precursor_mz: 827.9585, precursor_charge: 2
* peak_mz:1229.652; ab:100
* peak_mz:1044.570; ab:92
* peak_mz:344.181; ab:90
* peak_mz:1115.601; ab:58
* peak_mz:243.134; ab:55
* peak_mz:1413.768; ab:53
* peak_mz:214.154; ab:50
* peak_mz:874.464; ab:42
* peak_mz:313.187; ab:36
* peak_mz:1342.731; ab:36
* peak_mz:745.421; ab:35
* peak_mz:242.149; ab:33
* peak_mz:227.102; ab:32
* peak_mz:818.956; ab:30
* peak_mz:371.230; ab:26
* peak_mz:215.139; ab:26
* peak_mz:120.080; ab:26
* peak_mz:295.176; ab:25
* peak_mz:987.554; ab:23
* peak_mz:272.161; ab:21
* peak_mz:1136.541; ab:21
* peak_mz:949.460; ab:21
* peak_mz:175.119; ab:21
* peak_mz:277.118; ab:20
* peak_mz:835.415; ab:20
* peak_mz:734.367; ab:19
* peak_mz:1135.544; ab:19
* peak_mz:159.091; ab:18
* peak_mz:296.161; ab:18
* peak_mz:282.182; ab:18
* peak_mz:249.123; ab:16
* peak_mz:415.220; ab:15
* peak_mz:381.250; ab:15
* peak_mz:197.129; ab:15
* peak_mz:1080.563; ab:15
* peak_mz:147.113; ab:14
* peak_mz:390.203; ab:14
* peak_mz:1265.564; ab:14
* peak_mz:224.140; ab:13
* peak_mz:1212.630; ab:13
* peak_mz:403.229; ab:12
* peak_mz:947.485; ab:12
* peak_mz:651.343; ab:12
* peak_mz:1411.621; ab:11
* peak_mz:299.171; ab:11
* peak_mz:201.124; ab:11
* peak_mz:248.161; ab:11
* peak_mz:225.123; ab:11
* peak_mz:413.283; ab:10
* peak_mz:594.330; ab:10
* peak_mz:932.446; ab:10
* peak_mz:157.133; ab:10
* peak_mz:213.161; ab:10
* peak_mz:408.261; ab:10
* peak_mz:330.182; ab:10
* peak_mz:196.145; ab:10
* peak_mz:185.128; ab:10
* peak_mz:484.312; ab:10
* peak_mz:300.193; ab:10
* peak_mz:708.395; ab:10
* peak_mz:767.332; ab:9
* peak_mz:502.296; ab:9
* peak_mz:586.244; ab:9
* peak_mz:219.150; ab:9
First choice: QIAINAGLEGSVVVER
Confidence: secure
Mods: none
Monoisotopic mass: 1653.9050 Da
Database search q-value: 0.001
Observed mass: 1653.902 Da
Interpreted peaks: 175.119 [y1], 403.229 [y3], 502.296 [y4], 745.421 [y7], 874.464 [y8], 987.554 [y9], 1044.570 [y10], 1115.601 [y11], 1229.652 [y12], 1342.731 [y13], 1413.768 [y14], 242.149 [b2], 313.187 [b3], 1212.630 [y12-NH3], 224.140 [b2-H2O], 225.123 [b2-NH3], 295.176 [b3-H2O], 296.161 [b3-NH3], 408.261 [b4-H2O], 594.330 [b6-NH3], 651.343 [b7-NH3], 214.154 [a2], 818.956 [p-H2O^2+], 157.133 [int(IA-CO)], 185.128 [int(IA)], 215.139 [int(LE-CO)], 243.134 [int(LE)], 299.171 [int(AIN)]

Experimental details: Digestion protease: trypsin. MS instrument: Q Exactive HF | fragmentation: HCD.